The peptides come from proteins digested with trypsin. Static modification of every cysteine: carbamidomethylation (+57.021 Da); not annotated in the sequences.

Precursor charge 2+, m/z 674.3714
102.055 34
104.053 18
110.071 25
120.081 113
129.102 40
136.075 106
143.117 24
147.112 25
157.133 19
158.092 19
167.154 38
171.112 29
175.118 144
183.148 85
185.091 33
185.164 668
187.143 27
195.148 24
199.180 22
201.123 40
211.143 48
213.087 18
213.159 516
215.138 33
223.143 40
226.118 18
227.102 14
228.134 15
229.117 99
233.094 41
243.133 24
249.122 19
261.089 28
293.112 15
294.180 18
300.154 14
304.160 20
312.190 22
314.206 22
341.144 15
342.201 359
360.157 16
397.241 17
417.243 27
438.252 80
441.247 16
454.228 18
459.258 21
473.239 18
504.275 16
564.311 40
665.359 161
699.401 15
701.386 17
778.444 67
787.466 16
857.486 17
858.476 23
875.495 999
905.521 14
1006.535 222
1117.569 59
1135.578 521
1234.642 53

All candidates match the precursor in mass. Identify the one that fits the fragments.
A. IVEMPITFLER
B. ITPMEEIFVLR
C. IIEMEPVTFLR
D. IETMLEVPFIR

A, sequence IVEMPITFLER. The matched b and y ions number 14 for A, 5 for B, 2 for C and 3 for D.

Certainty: 99%
Peak labels:
m/z 102.055: imm. E
m/z 104.053: imm. M
m/z 120.081: imm. F
m/z 158.092: y1-NH3
m/z 175.118: y1
m/z 183.148: internal PI-CO
m/z 185.164: a2
m/z 187.143: internal IT-CO
m/z 195.148: b2-H2O
m/z 201.123: internal VE-CO
m/z 211.143: internal PI
m/z 213.159: b2
m/z 215.138: internal IT
m/z 229.117: internal VE
m/z 233.094: internal EM-CO
m/z 243.133: internal LE
m/z 249.122: internal TF
m/z 261.089: internal EM
m/z 294.180: internal PIT-H2O
m/z 304.160: y2
m/z 312.190: internal PIT
m/z 314.206: a3
m/z 342.201: b3
m/z 360.157: internal VEM
m/z 417.243: y3
m/z 438.252: y7++
m/z 459.258: internal PITF
m/z 473.239: b4
m/z 564.311: y4
m/z 665.359: y5
m/z 701.386: internal PITFLE
m/z 778.444: y6
m/z 857.486: y7-H2O
m/z 858.476: y7-NH3
m/z 875.495: y7
m/z 1006.535: y8
m/z 1117.569: y9-H2O
m/z 1135.578: y9
m/z 1234.642: y10